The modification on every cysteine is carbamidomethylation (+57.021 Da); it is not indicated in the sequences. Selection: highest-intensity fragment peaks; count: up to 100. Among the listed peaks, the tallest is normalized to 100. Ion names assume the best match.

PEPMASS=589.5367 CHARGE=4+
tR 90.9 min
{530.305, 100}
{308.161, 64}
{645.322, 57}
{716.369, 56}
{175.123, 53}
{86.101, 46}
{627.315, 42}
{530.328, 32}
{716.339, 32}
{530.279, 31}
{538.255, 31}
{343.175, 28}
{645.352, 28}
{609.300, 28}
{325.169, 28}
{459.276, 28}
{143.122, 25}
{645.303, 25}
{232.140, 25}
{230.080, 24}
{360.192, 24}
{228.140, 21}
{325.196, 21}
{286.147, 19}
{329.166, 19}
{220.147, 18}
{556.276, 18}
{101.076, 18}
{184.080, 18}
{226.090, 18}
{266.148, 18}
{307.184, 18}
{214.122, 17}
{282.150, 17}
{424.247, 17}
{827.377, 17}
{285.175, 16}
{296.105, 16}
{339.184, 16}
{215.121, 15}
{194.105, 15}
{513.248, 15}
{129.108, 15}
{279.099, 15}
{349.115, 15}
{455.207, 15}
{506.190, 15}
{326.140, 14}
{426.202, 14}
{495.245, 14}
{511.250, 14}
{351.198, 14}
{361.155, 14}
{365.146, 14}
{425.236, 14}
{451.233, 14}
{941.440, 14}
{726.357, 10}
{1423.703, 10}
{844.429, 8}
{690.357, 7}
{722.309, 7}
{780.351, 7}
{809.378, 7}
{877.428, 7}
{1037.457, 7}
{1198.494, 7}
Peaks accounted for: 232.140 [y2] | 360.192 [y3] | 459.276 [y4] | 530.305 [y5] | 645.322 [y6] | 716.369 [y7] | 844.429 [y8] | 556.276 [b6] | 627.315 [b7] | 343.175 [y3-NH3] | 941.440 [y9-NH3] | 308.161 [b3-NH3] | 451.233 [b5-H2O] | 538.255 [b6-H2O] | 609.300 [b7-H2O]
Best candidate: NPISGSAVNSAGIDNNQAN(+0.98)AVQGR (90%)
Error: -1.4 ppm | Matched intensity: 37% | Cleavages seen: 9 of 23 | Source protein: Outer membrane protein (BB406_06475, A0AAE5U887) | Residues: 281-304 | Species: Helicobacter pylori | Precursor neutral mass: 2354.118 Da

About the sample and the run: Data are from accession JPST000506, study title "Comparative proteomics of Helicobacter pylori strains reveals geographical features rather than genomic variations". The proteins were cleaved with trypsin.